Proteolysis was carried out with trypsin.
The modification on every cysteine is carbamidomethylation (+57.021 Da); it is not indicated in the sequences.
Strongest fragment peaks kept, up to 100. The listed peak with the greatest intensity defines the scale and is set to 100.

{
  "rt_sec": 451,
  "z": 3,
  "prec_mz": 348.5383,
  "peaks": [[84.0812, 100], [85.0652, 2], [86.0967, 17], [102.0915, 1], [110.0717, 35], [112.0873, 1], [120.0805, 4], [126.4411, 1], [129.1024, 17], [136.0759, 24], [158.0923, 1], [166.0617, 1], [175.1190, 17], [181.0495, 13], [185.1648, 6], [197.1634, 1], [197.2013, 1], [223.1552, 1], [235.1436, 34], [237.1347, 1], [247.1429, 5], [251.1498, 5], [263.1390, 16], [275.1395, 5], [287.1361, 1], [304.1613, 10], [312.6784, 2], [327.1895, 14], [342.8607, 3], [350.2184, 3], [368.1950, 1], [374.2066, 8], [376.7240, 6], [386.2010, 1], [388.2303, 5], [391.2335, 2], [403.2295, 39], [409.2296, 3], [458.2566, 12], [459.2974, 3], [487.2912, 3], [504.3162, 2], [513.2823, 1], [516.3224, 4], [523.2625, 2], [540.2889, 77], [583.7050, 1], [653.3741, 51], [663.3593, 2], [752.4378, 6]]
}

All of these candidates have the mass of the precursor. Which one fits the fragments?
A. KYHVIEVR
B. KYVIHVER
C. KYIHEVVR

Choice B (KYVIHVER).

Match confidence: high
Annotation: immonium K-17 = 84.0812, immonium L/I = 86.0967, immonium H = 110.0717, immonium R-17 = 112.0873, immonium Y = 136.0759, y1-17 = 158.0923, y1 = 175.1190, int IH-28 = 223.1552, int YV-28 = 235.1436, int HV = 237.1347, int IH = 251.1498, int YV = 263.1390, b2-17 = 275.1395, y2-17 = 287.1361, y2 = 304.1613, b5-17^2 = 312.6784, y5^2 = 327.1895, precursor-17^3 = 342.8607, int VIH = 350.2184, b3-17 = 374.2066, y6^2 = 376.7240, y3-17 = 386.2010, b3 = 391.2335, y3 = 403.2295, y7^2 = 458.2566, b4-17 = 487.2912, b4 = 504.3162, int YVIH = 513.2823, y4-17 = 523.2625, y4 = 540.2889, y5 = 653.3741, y6 = 752.4378